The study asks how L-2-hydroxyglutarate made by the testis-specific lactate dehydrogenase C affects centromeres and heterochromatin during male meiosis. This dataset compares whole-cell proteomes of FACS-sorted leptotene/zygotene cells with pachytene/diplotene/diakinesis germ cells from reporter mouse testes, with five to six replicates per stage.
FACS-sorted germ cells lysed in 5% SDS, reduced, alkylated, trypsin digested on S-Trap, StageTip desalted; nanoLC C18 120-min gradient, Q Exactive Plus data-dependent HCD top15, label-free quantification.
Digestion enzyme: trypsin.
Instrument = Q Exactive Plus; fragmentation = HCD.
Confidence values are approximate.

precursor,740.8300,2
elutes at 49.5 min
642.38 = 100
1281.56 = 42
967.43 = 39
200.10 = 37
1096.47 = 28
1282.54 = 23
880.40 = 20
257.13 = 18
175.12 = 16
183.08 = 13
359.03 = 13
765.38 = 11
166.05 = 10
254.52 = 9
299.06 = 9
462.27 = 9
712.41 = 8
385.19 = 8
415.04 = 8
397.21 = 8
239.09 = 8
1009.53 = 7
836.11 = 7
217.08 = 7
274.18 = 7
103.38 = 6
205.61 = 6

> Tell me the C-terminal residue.
R (arginine).

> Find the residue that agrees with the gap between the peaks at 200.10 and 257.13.
The observed gap, 57.03, agrees with the residue mass of glycine (G), 57.02.

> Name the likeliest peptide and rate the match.
AQGQESDSSETSVR
Match probability: 99%

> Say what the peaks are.
y1: 175.12
b2-NH3: 183.08
b2: 200.10
internal-ES: 217.08
b3: 257.13
y2: 274.18
b4: 385.19
y4: 462.27
y7: 765.38
y8: 880.40
y9: 967.43
y10: 1096.47
y12: 1281.56

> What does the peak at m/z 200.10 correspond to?
m/z 200.10, ion b2, the first 2 residues (AQ), charge 1+.